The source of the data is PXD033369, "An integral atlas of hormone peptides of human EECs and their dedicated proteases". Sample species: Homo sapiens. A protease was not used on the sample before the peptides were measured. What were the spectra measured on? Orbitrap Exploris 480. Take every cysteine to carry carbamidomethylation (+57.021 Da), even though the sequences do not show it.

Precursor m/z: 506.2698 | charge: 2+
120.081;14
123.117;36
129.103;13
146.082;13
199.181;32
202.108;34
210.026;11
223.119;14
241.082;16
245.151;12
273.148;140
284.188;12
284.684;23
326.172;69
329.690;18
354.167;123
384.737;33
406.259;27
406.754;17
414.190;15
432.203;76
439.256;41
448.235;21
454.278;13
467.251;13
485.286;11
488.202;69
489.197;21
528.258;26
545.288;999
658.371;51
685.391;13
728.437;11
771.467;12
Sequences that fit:
* (pyro)-QEIIPCRI (99%)
Modified residues: cyclisation to pyroglutamate on the N-terminus | Chemical formula: C44H74N12O13S | Calculated monoisotopic mass: 1010.5219 Da | Precursor error: +3.1 ppm | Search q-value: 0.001 | Species: Homo sapiens | Precursor neutral mass: 1010.525 Da
Fragment annotation:
241.082 b2
273.148 y4++
326.172 a3
329.690 y5++
354.167 b3
414.190 int. PCR
439.256 a4
448.235 y3
467.251 b4
528.258 y4-NH3
545.288 y4
658.371 y5